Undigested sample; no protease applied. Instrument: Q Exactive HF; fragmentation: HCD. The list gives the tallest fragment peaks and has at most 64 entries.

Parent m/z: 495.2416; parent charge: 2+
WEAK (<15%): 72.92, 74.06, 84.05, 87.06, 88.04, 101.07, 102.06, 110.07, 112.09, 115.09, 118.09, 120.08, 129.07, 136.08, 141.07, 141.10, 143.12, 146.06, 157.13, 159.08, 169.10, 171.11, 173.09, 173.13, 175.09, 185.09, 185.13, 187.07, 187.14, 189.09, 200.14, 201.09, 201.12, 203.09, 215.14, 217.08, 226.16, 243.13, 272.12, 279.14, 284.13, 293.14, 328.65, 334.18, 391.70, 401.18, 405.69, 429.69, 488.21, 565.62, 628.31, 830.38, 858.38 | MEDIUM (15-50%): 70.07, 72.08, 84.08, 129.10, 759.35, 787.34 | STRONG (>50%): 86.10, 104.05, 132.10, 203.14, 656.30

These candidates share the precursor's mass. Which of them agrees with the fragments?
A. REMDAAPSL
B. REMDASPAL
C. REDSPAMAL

It's C: REDSPAMAL.

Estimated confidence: 99%
Ions assigned: 70.07 [imm. P], 84.05 [imm. E-18], 86.10 [imm. L/I], 88.04 [imm. D], 102.06 [imm. E], 104.05 [imm. M], 112.09 [imm. R-17], 132.10 [y_1], 141.10 [internal PA-28], 169.10 [internal PA], 175.09 [internal AM-28], 185.09 [internal SP], 185.13 [y_2-18], 203.09 [internal AM], 203.14 [y_2], 284.13 [b_5-18^2], 293.14 [b_5^2], 328.65 [b_6^2], 334.18 [y_3], 401.18 [b_3], 429.69 [b_8^2], 488.21 [b_4], 628.31 [a_6], 656.30 [b_6], 759.35 [a_7], 787.34 [b_7], 830.38 [a_8], 858.38 [b_8]